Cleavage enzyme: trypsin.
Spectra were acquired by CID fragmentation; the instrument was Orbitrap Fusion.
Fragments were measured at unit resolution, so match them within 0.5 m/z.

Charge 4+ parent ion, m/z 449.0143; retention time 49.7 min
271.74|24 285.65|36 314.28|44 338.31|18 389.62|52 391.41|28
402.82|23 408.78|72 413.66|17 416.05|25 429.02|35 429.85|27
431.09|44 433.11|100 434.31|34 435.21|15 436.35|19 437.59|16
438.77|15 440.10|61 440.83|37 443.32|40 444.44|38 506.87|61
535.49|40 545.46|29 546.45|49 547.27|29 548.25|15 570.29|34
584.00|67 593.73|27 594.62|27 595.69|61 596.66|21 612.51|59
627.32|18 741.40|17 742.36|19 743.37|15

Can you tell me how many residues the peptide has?
The peptide is 13 residues long.

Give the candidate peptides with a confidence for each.
(+304.21)-AGHGPGPGPGRPK(+304.21)
Estimated confidence: confident

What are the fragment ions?
285.65: b3++; 314.28: b4++; 391.41: b6++; 408.78: y10+++; 440.10: b7++; 506.87: y7++; 535.49: y8++; 545.46: b10++; 570.29: b3+; 584.00: y9++; 612.51: y10++; 627.32: b4+

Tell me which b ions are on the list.
b3, b4, b6, b7 and b10.

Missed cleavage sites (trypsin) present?
No missed sites.

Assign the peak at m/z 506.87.
The signal at m/z 506.87 is annotated y7++: the last 7 residues (PGPGRPK), charge 2+.